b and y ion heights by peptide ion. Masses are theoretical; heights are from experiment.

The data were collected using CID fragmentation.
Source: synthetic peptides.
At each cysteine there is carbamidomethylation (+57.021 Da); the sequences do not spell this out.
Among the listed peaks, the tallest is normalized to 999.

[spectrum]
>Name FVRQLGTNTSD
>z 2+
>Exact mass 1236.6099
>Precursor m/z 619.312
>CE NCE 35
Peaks
    221.077 = 130 y2
    247.144 = 80 b2
    322.124 = 110 y3
    401.732 = 20 b7++
    403.245 = 180 b3
    436.167 = 200 y4
    458.754 = 70 b8++
    496.244 = 100 y9++
    509.277 = 639 b9++
    531.304 = 260 b4
    537.215 = 110 y5
    545.778 = 60 y10++
    552.793 = 719 b10++
    594.237 = 519 y6
    644.388 = 999 b5
    701.409 = 190 b6
    707.321 = 170 y7
    802.457 = 450 b7
    835.379 = 140 y8
    916.500 = 470 b8
    991.480 = 350 y9
    1017.548 = 340 b9
    1090.549 = 10 y10

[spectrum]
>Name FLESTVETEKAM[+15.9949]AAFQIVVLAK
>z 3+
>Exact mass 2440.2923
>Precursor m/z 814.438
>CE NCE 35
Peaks
    261.160 = 74 b2
    331.234 = 63 y3
    385.760 = 32 y7++
    390.202 = 84 b3
    430.302 = 126 y4
    459.295 = 74 y8++
    477.234 = 53 b4
    494.813 = 53 y9++
    529.371 = 116 y5
    530.332 = 95 y10++
    578.282 = 84 b5
    582.793 = 42 b10++
    603.849 = 126 y11++
    618.311 = 95 b11++
    639.368 = 74 y12++
    642.455 = 231 y6
    677.350 = 147 b6
    691.829 = 168 b12++
    703.415 = 242 y13++
    727.348 = 305 b13++
    762.866 = 294 b14++
    767.937 = 284 y14++
    770.513 = 558 y7
    806.393 = 494 b7
    818.461 = 32 y15++
    836.400 = 158 b15++
    882.982 = 999 y16++
    900.430 = 231 b16++
    907.441 = 126 b8
    917.582 = 379 y8
    932.516 = 694 y17++
    956.972 = 147 b17++
    983.040 = 231 y18++
    988.619 = 231 y9
    1006.506 = 358 b18++
    1026.556 = 662 y19++
    1036.483 = 116 b9
    1056.040 = 168 b19++
    1059.656 = 200 y10
    1091.077 = 526 y20++
    1112.582 = 221 b20++
    1148.101 = 200 b21++
    1164.578 = 53 b10
    1206.692 = 42 y11
    1235.615 = 53 b11
    1277.729 = 32 y12
    1382.651 = 11 b12
    1453.688 = 21 b13

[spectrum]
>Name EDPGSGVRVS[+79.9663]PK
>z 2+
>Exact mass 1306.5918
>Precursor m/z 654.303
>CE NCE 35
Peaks
    244.166 = 50 y2
    411.164 = 40 y3
    411.715 = 20 y7++
    449.225 = 30 b9++
    483.742 = 200 y9++
    510.232 = 20 y4
    532.268 = 999 y10++
    543.205 = 10 b6
    581.250 = 30 b11++
    589.782 = 30 y11++
    642.273 = 10 b7
    666.333 = 20 y5
    798.374 = 10 b8
    897.442 = 60 b9
    966.477 = 30 y9
    1161.494 = 30 b11

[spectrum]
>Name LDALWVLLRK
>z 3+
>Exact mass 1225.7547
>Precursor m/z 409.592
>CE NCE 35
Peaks
    229.118 = 110 b2
    265.195 = 20 y4++
    300.155 = 20 b3
    314.729 = 10 y5++
    416.298 = 20 y3
    464.311 = 50 y7++
    499.829 = 999 y8++
    529.382 = 40 y4
    557.343 = 569 y9++
    628.450 = 10 y5